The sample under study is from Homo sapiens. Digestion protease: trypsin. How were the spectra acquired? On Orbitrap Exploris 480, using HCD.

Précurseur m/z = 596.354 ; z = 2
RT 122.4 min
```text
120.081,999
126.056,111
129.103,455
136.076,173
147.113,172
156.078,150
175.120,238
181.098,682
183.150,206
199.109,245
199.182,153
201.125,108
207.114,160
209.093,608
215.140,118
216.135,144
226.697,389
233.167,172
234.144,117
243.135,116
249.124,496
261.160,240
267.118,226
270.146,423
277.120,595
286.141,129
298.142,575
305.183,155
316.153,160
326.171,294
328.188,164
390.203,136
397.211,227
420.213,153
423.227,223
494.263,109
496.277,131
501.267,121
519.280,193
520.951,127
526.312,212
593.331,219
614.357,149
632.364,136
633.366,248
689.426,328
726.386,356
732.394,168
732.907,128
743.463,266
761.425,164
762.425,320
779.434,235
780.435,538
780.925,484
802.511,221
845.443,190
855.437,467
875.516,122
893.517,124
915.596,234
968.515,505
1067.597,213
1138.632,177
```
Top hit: FELLSLGATLK
Estimated confidence: 90%
PTMs: none; Matched intensity: 22%; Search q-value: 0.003; Protein: 5'-3' DNA helicase ZGRF1 (ZGRF1, Q86YA3); Protein's organism: Homo sapiens; Observed mass: 1190.693 Da
Annotated peaks:
120.081 → immonium F
129.103 → y1-18
147.113 → y1
249.124 → a2
277.120 → b2
390.203 → b3
689.426 → y7
802.511 → y8
915.596 → y9